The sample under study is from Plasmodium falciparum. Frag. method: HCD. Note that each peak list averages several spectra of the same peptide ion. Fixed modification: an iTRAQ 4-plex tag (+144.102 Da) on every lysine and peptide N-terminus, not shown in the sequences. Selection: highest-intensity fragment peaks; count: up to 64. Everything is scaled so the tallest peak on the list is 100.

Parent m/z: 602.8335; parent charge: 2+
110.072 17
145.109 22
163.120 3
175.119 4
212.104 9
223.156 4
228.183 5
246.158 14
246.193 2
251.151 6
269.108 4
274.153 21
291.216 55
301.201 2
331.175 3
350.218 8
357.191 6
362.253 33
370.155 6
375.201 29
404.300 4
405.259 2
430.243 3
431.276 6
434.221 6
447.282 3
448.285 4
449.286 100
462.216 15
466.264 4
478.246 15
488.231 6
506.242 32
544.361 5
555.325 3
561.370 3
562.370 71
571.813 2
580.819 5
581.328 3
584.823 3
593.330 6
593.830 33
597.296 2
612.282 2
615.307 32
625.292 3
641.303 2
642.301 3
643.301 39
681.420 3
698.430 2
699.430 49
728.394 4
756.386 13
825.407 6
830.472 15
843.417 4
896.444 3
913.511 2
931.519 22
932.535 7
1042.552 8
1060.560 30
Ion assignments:
y1	291.216
y2	362.253
y3	449.286
y4	562.370
y5	699.430
y5^2	350.218
y6	830.472
y7	931.519
y7^2	466.264
b1	274.153
b2	375.201
b3	506.242
b4	643.301
b5	756.386
b6	843.417
y3-18	431.276
y4-18	544.361
y5-18	681.420
y7-18	913.511
b2-18	357.191
b3-18	488.231
b4-18	625.292
b6-18	825.407
b7-18	896.444
a1	246.158
a3	478.246
a4	615.307
a5	728.394
precursor-18^2	593.830
HL-28 internal	223.156
HL internal	251.151
MH internal	269.108
TMH internal	370.155
immonium H	110.072
intact tag	145.109
y7 iso1	932.535
What it could be:
- ETMHLSAK	near certain, 99%
Modifications: only the fixed ones; Formula: C46[13C]6H89N13[15N]2O15S; Monoisotopic mass: 1203.6525 Da; Intensity explained: 83%; Cleavages seen: 7 of 7; From protein: High molecular weight rhoptry protein 2 (RhopH2, C0H571); Location: 336-343; Taxon: Plasmodium falciparum